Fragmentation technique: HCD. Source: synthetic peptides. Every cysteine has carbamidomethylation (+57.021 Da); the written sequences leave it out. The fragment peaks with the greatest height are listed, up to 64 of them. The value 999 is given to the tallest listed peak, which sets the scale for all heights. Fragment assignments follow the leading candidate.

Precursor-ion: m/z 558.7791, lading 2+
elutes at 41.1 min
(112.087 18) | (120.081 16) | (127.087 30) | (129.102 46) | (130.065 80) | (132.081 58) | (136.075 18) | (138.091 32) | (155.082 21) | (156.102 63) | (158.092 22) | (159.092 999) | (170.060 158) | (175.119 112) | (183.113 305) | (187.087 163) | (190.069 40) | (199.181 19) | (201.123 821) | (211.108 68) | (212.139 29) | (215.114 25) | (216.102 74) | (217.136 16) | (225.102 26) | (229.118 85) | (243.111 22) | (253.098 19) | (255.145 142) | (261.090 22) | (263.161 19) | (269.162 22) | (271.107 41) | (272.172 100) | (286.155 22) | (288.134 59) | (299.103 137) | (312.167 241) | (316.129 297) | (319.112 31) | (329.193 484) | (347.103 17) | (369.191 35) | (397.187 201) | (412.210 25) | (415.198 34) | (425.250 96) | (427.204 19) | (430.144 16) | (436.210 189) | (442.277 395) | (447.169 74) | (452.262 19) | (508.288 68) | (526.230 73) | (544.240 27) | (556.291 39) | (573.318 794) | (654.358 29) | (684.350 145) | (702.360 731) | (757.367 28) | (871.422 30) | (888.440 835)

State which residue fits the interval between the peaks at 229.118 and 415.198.
Difference 186.080, in line with tryptophan (W) (residue mass 186.079).

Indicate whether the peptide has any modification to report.
No, there is none to report.

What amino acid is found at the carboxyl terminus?
Arginine, i.e. R.

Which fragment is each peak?
y(1) +R	175.12
y(2) +P	272.17
y(3) +G	329.19
y(4) +L	442.28
y(5) +M	573.32
y(6) +E	702.36
y(7) +W	888.44
b(2) +EV	229.12
b(3) +W	415.20
b(4) +E	544.24
y(1)-NH3	158.09
y(2)-NH3	255.15
y(3)-NH3	312.17
y(4)-NH3	425.25
y(5)-NH3	556.29
y(6)-H2O	684.35
y(7)-NH3++	436.21
b(2)-H2O	211.11
b(3)-H2O	397.19
b(4)-H2O	526.23
a(2)	201.12
int GP-CO	127.09
int GP	155.08
int EM	261.09
int VW	286.16
int WE-CO	288.13
int WE	316.13
int WEM	447.17
imm R-NH3	112.09
imm W	159.09

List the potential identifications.
EVWEMLGPR (very high, 99%)